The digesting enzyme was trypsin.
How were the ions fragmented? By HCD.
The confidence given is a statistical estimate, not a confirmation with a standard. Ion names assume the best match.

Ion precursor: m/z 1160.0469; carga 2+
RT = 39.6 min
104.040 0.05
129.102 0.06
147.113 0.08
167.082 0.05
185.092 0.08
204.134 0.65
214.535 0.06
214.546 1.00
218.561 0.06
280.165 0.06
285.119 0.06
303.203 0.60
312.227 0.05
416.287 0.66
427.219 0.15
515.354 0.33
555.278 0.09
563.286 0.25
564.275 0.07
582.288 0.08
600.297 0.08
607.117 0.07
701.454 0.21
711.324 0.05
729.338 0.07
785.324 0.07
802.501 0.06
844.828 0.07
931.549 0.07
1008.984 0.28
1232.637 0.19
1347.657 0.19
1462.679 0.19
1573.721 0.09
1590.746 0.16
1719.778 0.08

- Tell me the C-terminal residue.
  Lysine (K)

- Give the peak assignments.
  y1 +K = 147.11 | y2 +G = 204.13 | y3 +V = 303.20 | y4 +I = 416.29 | y5 +V = 515.35 | y7 +SV = 701.45 | y8 +T = 802.50 | y9 +E = 931.55 | y12 +GDE = 1232.64 | y13 +D = 1347.66 | y14 +D = 1462.68 | y15 +Q = 1590.75 | y16 +E = 1719.78 | y19^2+ +PSL = 1008.98 | b7 = 600.30 | b8 +E = 729.34 | y1-H2O = 129.10 | y15-NH3 = 1573.72 | b4-H2O = 285.12 | b7-H2O = 582.29 | b8-H2O = 711.32 | int(SP-H2O) = 167.08 | int(SP) = 185.09 | int(VVI) = 312.23 | int(PSLE) = 427.22 | int(PSLEQ) = 555.28

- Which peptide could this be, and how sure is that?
  AGSSPSLEQDDGDEETSVVIVGK 99%

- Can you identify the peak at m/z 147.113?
  m/z 147.113, ion y1, the last residue (K), charge 1+.

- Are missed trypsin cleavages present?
  Zero missed sites.

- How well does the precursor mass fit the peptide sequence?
  That is an error of +1.3 ppm, since the calculated m/z is 1160.0453.